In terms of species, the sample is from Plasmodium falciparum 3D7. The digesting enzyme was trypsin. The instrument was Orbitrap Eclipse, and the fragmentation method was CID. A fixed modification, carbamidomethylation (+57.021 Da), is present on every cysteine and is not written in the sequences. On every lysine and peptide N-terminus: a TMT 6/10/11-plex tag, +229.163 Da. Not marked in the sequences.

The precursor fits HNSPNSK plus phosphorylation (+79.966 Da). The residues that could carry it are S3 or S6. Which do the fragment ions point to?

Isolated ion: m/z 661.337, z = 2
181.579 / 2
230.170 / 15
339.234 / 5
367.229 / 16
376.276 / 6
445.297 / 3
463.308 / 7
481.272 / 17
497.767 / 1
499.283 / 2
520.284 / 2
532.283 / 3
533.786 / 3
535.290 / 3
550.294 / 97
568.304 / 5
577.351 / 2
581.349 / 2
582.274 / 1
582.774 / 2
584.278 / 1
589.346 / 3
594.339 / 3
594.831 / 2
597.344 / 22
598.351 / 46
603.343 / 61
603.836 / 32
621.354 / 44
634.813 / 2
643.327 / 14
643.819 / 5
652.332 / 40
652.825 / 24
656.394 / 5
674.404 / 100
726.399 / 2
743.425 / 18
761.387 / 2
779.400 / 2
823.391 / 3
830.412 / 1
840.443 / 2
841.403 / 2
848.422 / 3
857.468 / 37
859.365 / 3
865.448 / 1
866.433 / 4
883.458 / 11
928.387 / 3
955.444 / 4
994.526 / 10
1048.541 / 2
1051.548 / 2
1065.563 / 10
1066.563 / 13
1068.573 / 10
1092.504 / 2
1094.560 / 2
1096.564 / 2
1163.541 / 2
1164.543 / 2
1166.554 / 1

site: S3 | peptide: HNS[Phospho]PNSK. Looking at y2 at 463.308, y4 at 674.404 and b5 at 859.365, the match is with S3, not with S6.

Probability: 0.99
Ion assignments:
m/z 376.276: y1
m/z 463.308: y2
m/z 577.351: y3
m/z 674.404: y4
m/z 841.403: y5
m/z 955.444: y6
m/z 367.229: b1
m/z 481.272: b2
m/z 859.365: b5
m/z 445.297: y2-H2O
m/z 656.394: y4-H2O
m/z 743.425: y5-H3PO4
m/z 823.391: y5-H2O
m/z 857.468: y6-H3PO4
m/z 550.294: b3-H3PO4
m/z 761.387: b5-H3PO4
m/z 848.422: b6-H3PO4
m/z 928.387: b6-H2O
m/z 339.234: a1
m/z 652.332: precursor-H2O^2+
m/z 652.825: precursor-NH3^2+
m/z 230.170: intact tag